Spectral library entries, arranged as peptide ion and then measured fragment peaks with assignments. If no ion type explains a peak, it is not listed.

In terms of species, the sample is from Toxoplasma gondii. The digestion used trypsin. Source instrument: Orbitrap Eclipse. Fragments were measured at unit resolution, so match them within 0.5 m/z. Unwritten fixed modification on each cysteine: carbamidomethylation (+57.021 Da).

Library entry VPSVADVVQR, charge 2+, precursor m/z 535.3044
169.2, 189 a2; 175.1, 176 y1; 197.1, 130 b2; 284.2, 147 b3; 355.3, 163 a4
485.9, 1000 y9++; 501.4, 274 y4; 616.4, 237 y5; 687.5, 368 y6; 688.4, 208 y6 M+1
786.5, 256 y7; 855.5, 116 y8-H2O; 873.6, 499 y8; 874.6, 261 y8 M+1
Confidence: 0.99

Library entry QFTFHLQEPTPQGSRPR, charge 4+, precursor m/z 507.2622
110.0, 199 Imm-H; 120.0, 236 Imm-F; 272.3, 89 y2; 360.2, 88 b3-NH3; 399.3, 580 y7++
450.0, 134 y8++; 498.5, 1000 y9++; 502.9, 553 p-H2O++++; 563.0, 409 y10++; 626.8, 276 y11++
674.4, 78 y12-H2O++; 683.6, 363 y12++; 752.0, 123 y13++; 756.5, 94 b13++ or b6-H2O; 774.5, 82 b6
797.5, 87 y7; 885.5, 95 b7-NH3
Confidence: 0.99

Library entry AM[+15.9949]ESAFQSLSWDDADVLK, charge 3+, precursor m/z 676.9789
120.0, 528 Imm-F; 159.2, 416 Imm-W; 201.1, 264 b2-H2O; 348.0, 197 b3; 359.3, 265 y3
417.2, 323 b4-H2O; 474.4, 283 y4; 488.3, 202 b5-H2O; 491.5, 214 b9++; 506.2, 494 b5
545.4, 306 y5; 653.3, 363 b6; 660.4, 452 y6; 775.4, 515 y7; 781.4, 227 b7
961.5, 568 y8; 962.6, 241 y8 M+1; 1048.6, 1000 y9; 1049.6, 694 y9 M+1; 1248.7, 198 y11
Confidence: 0.99

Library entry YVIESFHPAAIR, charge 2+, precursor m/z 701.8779
110.0, 150 Imm-H; 120.1, 102 Imm-F; 175.1, 234 y1; 235.2, 734 a2; 263.2, 576 b2
376.3, 164 b3; 449.9, 190 y8++; 505.5, 129 y9-H2O++ or b4; 514.5, 271 y9++; 527.4, 1000 y5
528.4, 293 y5 M+1; 571.0, 880 y10++; 620.4, 224 y11++; 664.5, 529 y6; 665.4, 161 y6 M+1
811.5, 315 y7; 876.5, 119 b7; 898.6, 535 y8; 899.6, 268 y8 M+1; 1027.6, 712 y9
1028.7, 305 y9 M+1; 1044.6, 183 b9; 1140.8, 542 y10; 1141.8, 428 y10 M+1
Confidence: 0.99